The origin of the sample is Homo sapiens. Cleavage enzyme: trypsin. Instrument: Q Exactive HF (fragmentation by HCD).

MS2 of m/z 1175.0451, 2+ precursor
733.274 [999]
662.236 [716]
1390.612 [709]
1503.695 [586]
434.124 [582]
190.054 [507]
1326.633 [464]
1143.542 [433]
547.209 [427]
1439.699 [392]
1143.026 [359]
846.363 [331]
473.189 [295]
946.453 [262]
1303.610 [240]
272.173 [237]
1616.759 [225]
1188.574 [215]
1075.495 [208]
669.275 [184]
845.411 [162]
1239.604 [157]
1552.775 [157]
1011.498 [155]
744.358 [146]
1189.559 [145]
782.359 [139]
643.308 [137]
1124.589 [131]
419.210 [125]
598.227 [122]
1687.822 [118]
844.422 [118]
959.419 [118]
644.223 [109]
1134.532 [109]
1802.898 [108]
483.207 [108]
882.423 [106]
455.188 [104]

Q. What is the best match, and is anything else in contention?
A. (ac)-M(ox)EDLDALLSDLETTTSHM(ox)PR (prob. 99%)

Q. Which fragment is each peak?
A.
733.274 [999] [b6]
662.236 [716] [b5]
1390.612 [709] [y12]
1503.695 [586] [y13]
434.124 [582] [b3]
190.054 [507] [b1]
1326.633 [464] [y12-CH4SO]
1143.542 [433] [none]
547.209 [427] [b4]
1439.699 [392] [none]
1143.026 [359] [none]
846.363 [331] [b7]
473.189 [295] [internal EDLD]
946.453 [262] [y8]
1303.610 [240] [y11]
272.173 [237] [y2]
1616.759 [225] [none]
1188.574 [215] [y10]
1075.495 [208] [y9]
669.275 [184] [b6-CH4SO]
845.411 [162] [none]
1239.604 [157] [y11-CH4SO]
1552.775 [157] [none]
1011.498 [155] [none]
744.358 [146] [y6]
1189.559 [145] [none]
782.359 [139] [b7-CH4SO]
643.308 [137] [y5]
1124.589 [131] [none]
419.210 [125] [y3]
598.227 [122] [none]
1687.822 [118] [y15]
844.422 [118] [y15++]
959.419 [118] [none]
644.223 [109] [b5-H2O]
1134.532 [109] [none]
1802.898 [108] [none]
483.207 [108] [none]
882.423 [106] [none]
455.188 [104] [none]

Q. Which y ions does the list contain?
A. y2, y3, y5, y6, y8, y9, y10, y11, y12, y13 and y15.

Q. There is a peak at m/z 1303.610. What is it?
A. The ion y11 gives the peak at m/z 1303.610; it corresponds to the last 11 residues (DLETTTSHMPR), charge 1+.

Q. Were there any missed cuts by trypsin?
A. No, none.

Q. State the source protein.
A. Transforming growth factor beta-1-induced transcript 1 protein (TGFB1I1, O43294), residues 1 to 20.